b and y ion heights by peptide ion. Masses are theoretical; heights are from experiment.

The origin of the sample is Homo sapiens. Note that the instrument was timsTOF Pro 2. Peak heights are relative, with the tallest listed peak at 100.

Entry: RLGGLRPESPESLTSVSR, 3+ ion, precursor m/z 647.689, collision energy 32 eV
384.235 35 b4
440.262 71 b8²⁺
483.778 63 b9²⁺
488.259 100 y9²⁺
497.319 57 b5
549.299 75 y5
749.415 38 y7
790.923 41 b15²⁺
836.437 15 y16²⁺
840.457 88 b16²⁺
883.973 57 b17²⁺
892.979 56 y17²⁺
975.511 44 y9

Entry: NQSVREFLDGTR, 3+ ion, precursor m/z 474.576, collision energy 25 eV
276.167 100 y2
333.188 87 y3
448.215 85 y4
497.259 70 y8²⁺
546.793 36 y9²⁺
561.299 76 y5
590.309 97 y10²⁺
654.339 69 y11²⁺
708.367 31 y6
837.410 15 y7
861.421 75 b7

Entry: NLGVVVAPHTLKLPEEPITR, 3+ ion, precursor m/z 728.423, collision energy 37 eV
228.134 53 b2
285.156 100 b3
384.224 38 b4
483.293 16 b5
486.303 33 y4
615.346 28 y5
648.880 13 y11²⁺
653.398 7 b7
671.914 30 b13²⁺
717.409 20 y12²⁺
765.936 53 y13²⁺
801.454 35 y14²⁺
841.441 17 y7
850.988 14 y15²⁺
900.523 74 y16²⁺
950.057 22 y17²⁺
954.525 22 y8
954.551 37 b18²⁺
978.568 46 y18²⁺
1082.620 23 y9
1195.704 42 y10
1296.752 14 y11
1530.864 47 y13

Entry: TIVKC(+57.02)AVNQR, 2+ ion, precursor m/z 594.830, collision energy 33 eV
516.289 46 y4
587.326 92 y5
673.370 56 b6
747.357 54 y6
875.452 50 y7
974.520 100 y8

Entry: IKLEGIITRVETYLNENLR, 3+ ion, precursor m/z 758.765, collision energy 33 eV
242.186 21 b2
355.270 23 b3
484.313 27 b4
512.829 22 b9²⁺
541.334 19 b5
562.364 25 b10²⁺
626.885 20 b11²⁺
645.331 29 y5
654.419 17 b6
703.873 17 y11²⁺
758.416 33 y6
758.940 8 b13²⁺
767.503 9 b7
810.939 47 y13²⁺
815.482 18 b14²⁺
895.992 8 y15²⁺
921.479 8 y7
937.025 36 b16²⁺
960.513 43 y16²⁺
1017.055 100 y17²⁺
1050.589 8 b18²⁺
1151.569 17 y9

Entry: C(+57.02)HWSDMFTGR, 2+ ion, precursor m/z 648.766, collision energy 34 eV
298.097 49 b2
333.188 44 y3
480.257 24 y4
484.176 31 b3
611.297 44 y5
686.235 11 b5
726.324 37 y6
813.356 32 y7
817.276 21 b6
964.344 14 b7
999.435 100 y8

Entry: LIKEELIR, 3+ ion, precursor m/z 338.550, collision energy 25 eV
288.203 45 y2
401.287 98 y3
530.330 45 y4
613.356 16 b5
659.372 100 y5
787.467 72 y6

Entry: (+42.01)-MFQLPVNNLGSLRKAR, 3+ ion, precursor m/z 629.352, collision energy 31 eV
321.127 47 b2
374.251 55 y3
507.812 100 y9²⁺
562.269 35 b4
614.368 58 y11²⁺
662.894 92 y12²⁺
719.436 46 y13²⁺
857.000 31 y15²⁺

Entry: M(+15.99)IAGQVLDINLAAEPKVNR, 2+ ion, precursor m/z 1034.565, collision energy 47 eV
289.162 100 y2
332.164 27 b3
388.230 73 y3
517.244 37 b5
613.378 69 y5
616.312 18 b6
729.396 71 b7
742.421 53 y6
813.458 100 y7
844.423 71 b8
884.495 35 y8
957.507 94 b9
997.579 47 y9
1071.550 18 b10
1111.622 58 y10
1224.706 73 y11
1255.672 16 b12
1326.709 16 b13
1339.733 35 y12
1452.817 74 y13
1455.751 16 b14

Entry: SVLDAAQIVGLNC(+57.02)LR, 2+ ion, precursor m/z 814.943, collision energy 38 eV
300.192 56 b3
415.219 5 b4
448.234 5 y3
486.256 33 b5
557.293 32 b6
562.277 34 y4
675.361 5 y5
685.352 5 b7
732.382 81 y6
798.436 5 b8
831.451 100 y7
897.504 21 b9
944.535 26 y8
954.525 14 b10
1067.609 5 b11
1072.593 26 y9
1143.630 26 y10
1214.667 24 y11
1329.694 13 y12
1442.778 12 y13

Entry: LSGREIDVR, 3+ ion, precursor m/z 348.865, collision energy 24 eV
274.187 100 y2
389.214 24 y3
422.735 45 y7²⁺
466.251 41 y8²⁺
502.298 29 y4
543.289 50 b5
631.341 28 y5

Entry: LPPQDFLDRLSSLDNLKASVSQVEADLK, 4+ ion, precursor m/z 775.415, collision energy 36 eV
375.224 15 y3
436.255 36 b4
598.327 46 b10²⁺
637.851 56 y12²⁺
685.359 100 b12²⁺
698.351 71 b6
751.415 44 y14²⁺
802.430 64 y7
856.436 12 b15²⁺
889.463 43 y8
926.462 55 b8
988.531 12 y9
1012.544 12 b18²⁺
1075.563 66 y10
1146.600 48 y11
1195.647 38 b10
1274.695 90 y12
1616.849 55 y15